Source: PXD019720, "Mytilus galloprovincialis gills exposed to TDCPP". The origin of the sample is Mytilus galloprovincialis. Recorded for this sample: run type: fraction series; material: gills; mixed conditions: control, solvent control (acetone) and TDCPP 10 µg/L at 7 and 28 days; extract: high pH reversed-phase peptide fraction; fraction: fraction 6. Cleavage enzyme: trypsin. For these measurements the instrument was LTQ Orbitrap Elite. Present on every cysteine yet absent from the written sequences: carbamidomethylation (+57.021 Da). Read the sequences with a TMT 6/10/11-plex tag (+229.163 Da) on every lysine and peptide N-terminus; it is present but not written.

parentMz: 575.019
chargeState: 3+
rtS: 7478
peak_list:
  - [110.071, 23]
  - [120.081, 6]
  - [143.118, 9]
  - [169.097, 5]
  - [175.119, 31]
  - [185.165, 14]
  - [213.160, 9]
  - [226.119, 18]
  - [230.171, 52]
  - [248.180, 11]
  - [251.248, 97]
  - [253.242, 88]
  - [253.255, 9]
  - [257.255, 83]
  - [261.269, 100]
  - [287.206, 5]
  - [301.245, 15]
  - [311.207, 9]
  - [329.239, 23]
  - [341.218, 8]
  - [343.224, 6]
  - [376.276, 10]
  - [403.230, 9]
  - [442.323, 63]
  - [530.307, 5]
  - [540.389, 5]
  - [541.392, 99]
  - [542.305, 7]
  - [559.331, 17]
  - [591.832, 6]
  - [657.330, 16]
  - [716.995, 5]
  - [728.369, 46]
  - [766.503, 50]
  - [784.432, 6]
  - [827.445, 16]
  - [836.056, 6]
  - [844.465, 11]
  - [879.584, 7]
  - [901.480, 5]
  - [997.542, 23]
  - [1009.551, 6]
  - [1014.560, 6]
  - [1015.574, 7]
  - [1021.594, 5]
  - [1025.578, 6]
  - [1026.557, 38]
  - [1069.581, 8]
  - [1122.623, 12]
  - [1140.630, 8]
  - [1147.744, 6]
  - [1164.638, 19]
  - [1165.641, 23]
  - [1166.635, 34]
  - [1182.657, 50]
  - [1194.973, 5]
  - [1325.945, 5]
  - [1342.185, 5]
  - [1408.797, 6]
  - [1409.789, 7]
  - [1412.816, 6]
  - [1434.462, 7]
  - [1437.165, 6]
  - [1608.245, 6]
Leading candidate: VLVPAGLVADRVER
P(correct): 0.99
Mods: only the fixed ones; Molecular formula: C74[13C]4H136N21[15N]O21; Backbone bonds with an ion: 9 of 13; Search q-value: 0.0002; Protein: Hypoxanthine phosphoribosyltransferase (MGAL_10B042839, A0A8B6GN96); Protein positions: 78-91; Species: Mytilus galloprovincialis; Measured neutral mass: 1722.035 Da; Order not fixed by the main ion series: P4-A5, V8-D10, V12-E13
Labelled peaks: 541.392 -> b(3) | 442.323 -> b(2) | 230.171 -> whole tag | 1182.657 -> y(11) | 766.503 -> b(6) | 728.369 -> y(6)-NH3 | 175.119 -> y(1) | 1165.641 -> y(11)-NH3 | 329.239 -> b(1) | 997.542 -> y(9)-NH3 | 1164.638 -> y(11)-H2O | 226.119 -> PAG internal | 559.331 -> y(4) | 657.330 -> y(5)-NH3 | 827.445 -> y(7)-NH3 | 301.245 -> a(1) | 185.165 -> LV-CO internal | 844.465 -> y(7) | 403.230 -> y(3) | 213.160 -> LV internal | 341.218 -> AGLV internal | 542.305 -> y(4)-NH3 | 879.584 -> b(7) | 1014.560 -> y(9) | 591.832 -> y(11)(2+) | 169.097 -> PA internal